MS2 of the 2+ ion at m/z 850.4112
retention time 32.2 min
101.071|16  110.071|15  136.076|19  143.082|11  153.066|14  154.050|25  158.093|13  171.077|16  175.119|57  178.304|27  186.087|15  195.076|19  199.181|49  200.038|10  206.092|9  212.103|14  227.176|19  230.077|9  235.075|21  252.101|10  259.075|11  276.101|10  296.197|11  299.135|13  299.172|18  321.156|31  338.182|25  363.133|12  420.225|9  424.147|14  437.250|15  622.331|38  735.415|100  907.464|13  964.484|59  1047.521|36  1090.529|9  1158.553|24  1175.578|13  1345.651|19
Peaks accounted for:
  175.119 y1 +R
  338.182 y2 +Y
  437.250 y3 +V
  622.331 y5 +GQ
  735.415 y6 +L
  907.464 y8 +GD
  964.484 y9 +G
  227.176 b2 +II
  158.093 y1-17
  321.156 y2-17
  420.225 y3-17
  1047.521 y10-64
  1175.578 y11-64
  296.197 b3-18
  199.181 a2
  186.087 internal-GQ
  230.077 internal-GGD
  235.075 internal-SM[+15.9949]
  276.101 internal-M[+15.9949]Q
  299.172 internal-LGQ
  363.133 internal-SM[+15.9949]Q
  101.071 immonium Q
  136.076 immonium Y
Matches:
1) IISM[+15.9949]QM[+15.9949]GGDLGQVYR [secure, 99%]
Modifications: oxidation on M4 and oxidation on M6
Calculated mass: 1698.8069 Da
Share of listed intensity explained: 70%
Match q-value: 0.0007
Residues the ladder does not order: S3-M6, G8-D9, G11-Q12

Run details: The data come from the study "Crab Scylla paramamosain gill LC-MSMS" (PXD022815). Source organism: Scylla paramamosain. Digested with trypsin. Mass spectrometer Orbitrap Fusion Lumos, fragmentation HCD.